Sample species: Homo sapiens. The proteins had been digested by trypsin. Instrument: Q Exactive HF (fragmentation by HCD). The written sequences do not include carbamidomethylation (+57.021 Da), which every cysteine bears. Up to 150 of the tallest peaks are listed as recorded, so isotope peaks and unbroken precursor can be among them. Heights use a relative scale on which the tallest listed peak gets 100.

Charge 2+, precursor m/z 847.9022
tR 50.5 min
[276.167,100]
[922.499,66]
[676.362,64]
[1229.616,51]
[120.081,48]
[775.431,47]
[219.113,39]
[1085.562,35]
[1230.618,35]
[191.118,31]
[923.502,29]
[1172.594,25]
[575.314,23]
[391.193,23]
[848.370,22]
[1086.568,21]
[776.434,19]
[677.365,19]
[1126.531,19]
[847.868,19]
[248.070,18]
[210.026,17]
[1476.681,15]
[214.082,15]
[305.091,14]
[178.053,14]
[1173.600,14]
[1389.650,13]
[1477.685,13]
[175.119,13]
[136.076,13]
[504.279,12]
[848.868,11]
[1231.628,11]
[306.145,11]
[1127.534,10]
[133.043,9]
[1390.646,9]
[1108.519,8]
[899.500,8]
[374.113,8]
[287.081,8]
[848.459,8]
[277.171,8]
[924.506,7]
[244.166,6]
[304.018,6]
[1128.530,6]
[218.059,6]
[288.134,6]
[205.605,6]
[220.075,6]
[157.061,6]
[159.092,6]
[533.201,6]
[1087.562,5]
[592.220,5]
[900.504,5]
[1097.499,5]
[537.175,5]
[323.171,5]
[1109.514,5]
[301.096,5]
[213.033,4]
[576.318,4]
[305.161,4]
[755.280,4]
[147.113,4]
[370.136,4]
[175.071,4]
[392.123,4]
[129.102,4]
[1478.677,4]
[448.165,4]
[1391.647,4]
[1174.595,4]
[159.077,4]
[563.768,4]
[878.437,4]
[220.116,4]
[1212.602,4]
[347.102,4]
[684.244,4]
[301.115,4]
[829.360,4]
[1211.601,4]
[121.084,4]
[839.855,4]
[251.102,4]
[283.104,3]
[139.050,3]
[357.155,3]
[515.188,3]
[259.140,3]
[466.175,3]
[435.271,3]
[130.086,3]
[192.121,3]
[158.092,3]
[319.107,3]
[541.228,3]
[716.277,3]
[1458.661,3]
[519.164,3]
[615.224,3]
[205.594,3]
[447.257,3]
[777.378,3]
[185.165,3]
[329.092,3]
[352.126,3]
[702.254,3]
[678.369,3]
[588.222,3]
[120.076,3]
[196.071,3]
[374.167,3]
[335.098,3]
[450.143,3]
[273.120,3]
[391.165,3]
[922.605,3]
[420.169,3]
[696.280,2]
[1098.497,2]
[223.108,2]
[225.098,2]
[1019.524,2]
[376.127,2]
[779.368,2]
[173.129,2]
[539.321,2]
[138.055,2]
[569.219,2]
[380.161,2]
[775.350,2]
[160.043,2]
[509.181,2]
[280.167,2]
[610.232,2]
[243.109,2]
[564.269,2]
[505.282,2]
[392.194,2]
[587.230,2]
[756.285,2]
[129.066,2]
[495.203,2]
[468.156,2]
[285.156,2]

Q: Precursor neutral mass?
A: 1693.790 Da, from (m/z − 1.00728) × 2.

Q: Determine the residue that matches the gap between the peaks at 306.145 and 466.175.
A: A gap of 160.030 fits cysteine (C) with carbamidomethylation, residue mass 160.031.

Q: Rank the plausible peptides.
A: FASCGSYFVTAIDTR
ID confidence: 99%

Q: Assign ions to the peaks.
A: 175.119 -> y1, 276.167 -> y2, 391.193 -> y3, 504.279 -> y4, 575.314 -> y5, 676.362 -> y6, 775.431 -> y7, 922.499 -> y8, 1085.562 -> y9, 1172.594 -> y10, 1229.616 -> y11, 1389.650 -> y12, 1476.681 -> y13, 219.113 -> b2, 306.145 -> b3, 466.175 -> b4, 610.232 -> b6, 158.092 -> y1-NH3, 259.140 -> y2-NH3, 374.167 -> y3-NH3, 1211.601 -> y11-H2O, 1458.661 -> y13-H2O, 288.134 -> b3-H2O, 448.165 -> b4-H2O, 592.220 -> b6-H2O, 755.280 -> b7-H2O, 191.118 -> a2, 159.077 -> AS internal, 218.059 -> CG internal, 220.075 -> SC-CO internal, 223.108 -> SY-CO internal, 248.070 -> SC internal, 251.102 -> SY internal, 287.081 -> SCG-H2O internal, 301.096 -> ASC-H2O internal, 305.091 -> SCG internal, 319.107 -> ASC internal, 376.127 -> ASCG internal, 392.123 -> SCGS internal, 468.156 -> CGSY internal, 120.081 -> immonium F, 133.043 -> immonium C(cam), 136.076 -> immonium Y, 121.084 -> immonium F isotope, 192.121 -> a2 isotope, 220.116 -> b2 isotope, 277.171 -> y2 isotope, 392.194 -> y3 isotope, 505.282 -> y4 isotope, 576.318 -> y5 isotope, 677.365 -> y6 isotope, 678.369 -> y6 2nd isotope, 756.285 -> b7-H2O isotope, 776.434 -> y7 isotope, 923.502 -> y8 isotope, 924.506 -> y8 2nd isotope, 1086.568 -> y9 isotope, 1087.562 -> y9 2nd isotope, 1173.600 -> y10 isotope, 1174.595 -> y10 2nd isotope, 1212.602 -> y11-H2O isotope, 1230.618 -> y11 isotope, 1231.628 -> y11 2nd isotope, 1390.646 -> y12 isotope, 1391.647 -> y12 2nd isotope, 1477.685 -> y13 isotope, 1478.677 -> y13 2nd isotope